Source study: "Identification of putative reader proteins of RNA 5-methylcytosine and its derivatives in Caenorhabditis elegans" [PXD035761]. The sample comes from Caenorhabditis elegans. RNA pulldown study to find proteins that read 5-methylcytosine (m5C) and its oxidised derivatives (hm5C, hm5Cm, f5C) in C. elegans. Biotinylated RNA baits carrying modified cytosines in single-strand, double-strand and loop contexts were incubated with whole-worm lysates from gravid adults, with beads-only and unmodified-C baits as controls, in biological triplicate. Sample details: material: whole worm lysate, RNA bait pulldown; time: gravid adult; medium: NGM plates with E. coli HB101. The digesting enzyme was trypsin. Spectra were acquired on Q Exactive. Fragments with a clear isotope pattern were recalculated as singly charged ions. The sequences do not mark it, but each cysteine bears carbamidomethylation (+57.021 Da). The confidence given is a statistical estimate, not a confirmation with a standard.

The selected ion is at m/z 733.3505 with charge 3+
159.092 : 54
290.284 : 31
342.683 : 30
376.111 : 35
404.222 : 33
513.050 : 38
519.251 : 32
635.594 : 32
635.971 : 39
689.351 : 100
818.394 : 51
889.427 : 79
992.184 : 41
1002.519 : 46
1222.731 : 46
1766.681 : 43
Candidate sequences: {"IFEDNFPADFIAEGIDQTR": "90%"}
Mods: none; Mass error: -1.4 ppm; Explained intensity: 47%; Cleavages seen: 6 of 18; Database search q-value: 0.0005; Stretches of unproven order: I1-F10, G14-I15, Q17-R19
Labelled peaks:
689.35: y6
889.43: y8
818.39: y7
1002.52: y9
404.22: y3
519.25: y4